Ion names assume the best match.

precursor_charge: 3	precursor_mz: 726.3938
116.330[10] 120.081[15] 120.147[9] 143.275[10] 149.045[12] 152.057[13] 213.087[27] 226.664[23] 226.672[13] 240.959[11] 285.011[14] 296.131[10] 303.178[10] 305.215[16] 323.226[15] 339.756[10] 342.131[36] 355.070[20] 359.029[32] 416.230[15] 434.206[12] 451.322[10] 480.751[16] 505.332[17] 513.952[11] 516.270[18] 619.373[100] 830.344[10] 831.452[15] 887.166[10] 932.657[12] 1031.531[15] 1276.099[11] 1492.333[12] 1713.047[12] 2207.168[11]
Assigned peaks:
619.373: b3
342.131: int(PDE)
505.332: b2
305.215: whole tag
831.452: b5
1031.531: b7
Call: (tmtpro)-SINPDEAVAYGAAVQAAIL
P(correct): 0.60
Observed mass: 2176.160 Da

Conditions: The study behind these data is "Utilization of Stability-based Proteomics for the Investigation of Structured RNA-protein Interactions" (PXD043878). Source species: Homo sapiens. LNCaP nuclear lysates treated with RNA ligands; SPROX, TPP or triple helix pulldown; iFASP digestion, TMT 16-plex labelling, offline C18 cleanup; LC-MS/MS on Orbitrap Exploris 480. The sample: strain: LNCaP; material: nuclear lysate. Protein digestion was performed with trypsin. Setup: Orbitrap Exploris 480, HCD.